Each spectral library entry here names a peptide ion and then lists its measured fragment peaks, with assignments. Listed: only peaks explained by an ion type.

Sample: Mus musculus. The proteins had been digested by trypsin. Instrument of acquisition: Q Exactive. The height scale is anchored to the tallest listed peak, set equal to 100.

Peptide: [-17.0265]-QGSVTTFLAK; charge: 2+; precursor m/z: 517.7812
72.0817 100 imm(V)
74.0610 5 imm(T)
84.0452 8 a1
84.0816 20 imm(K-NH3)
86.0973 52 imm(L/I)
101.0714 6 imm(Q)
120.0813 37 imm(F)
129.1027 36 y1-H2O
130.0868 14 y1-NH3
147.1130 31 y1
159.1132 26 int. SV-CO
169.0612 5 b2
187.1079 6 int. SV
200.1410 7 y2-H2O
201.1243 10 y2-NH3
218.1504 33 y2
221.1292 7 int. TF-CO
233.1655 6 int. FL-CO
249.1241 10 int. TF
256.0933 3 b3
261.1599 3 int. FL
327.1670 24 a4
331.2352 20 y3
332.1614 13 int. TTF-H2O
337.1514 6 b4-H2O
350.1715 9 int. TTF
355.1621 7 b4
362.2074 8 int. TFL
424.7451 2 y8-H2O++
438.1995 6 b5-H2O
456.2123 7 b5
463.2570 5 int. TTFL
478.3039 13 y4
539.2480 3 b6-H2O
579.3506 25 y5
680.3984 43 y6
Match probability: 99%

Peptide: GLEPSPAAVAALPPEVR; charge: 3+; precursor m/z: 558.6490
143.1183 60 a2
169.0974 13 int. PA
171.1134 38 b2
175.1193 28 y1
215.1395 5 int. LE-CO
240.1348 19 int. PAA
242.1503 4 int. AAV
243.1335 4 int. LE
274.1884 22 y2
299.1717 22 y5++
300.1571 5 b3
324.1559 4 int. PPE
339.2034 6 int. PAAV
353.1814 6 int. PSPA
410.2395 4 int. PAAVA
424.2193 16 int. PSPAA
481.2771 4 int. PAAVAA
500.2831 15 y4
523.2885 6 int. PSPAAV
580.3112 15 y5-NH3
597.3372 100 y5
652.3312 4 b7
710.4156 14 y6
723.3719 5 b8
781.4563 17 y7
852.4971 22 y8
1022.5983 5 y10
Match probability: 99%

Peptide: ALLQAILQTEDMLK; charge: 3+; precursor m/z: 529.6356
129.1023 20 y1-H2O
130.0865 19 y1-NH3
147.1129 39 y1
157.1339 100 a2
185.1282 68 b2
199.1808 16 int. LL-CO
200.1033 12 int. QA
227.1748 10 int. LL
231.0973 11 int. TE
242.1508 79 int. LQ
260.1973 31 y2
298.2120 18 b3
313.1872 53 int. LQA
346.1252 40 int. TED
426.2690 34 b4
480.2800 15 b5-NH3
497.3088 60 b5
506.2645 14 y4
610.3902 14 b6
635.3054 14 y5
736.3577 51 y6
846.4072 19 y7-H2O
847.3896 38 y7-NH3
864.4089 15 y7
977.5051 18 y8
Match probability: 99%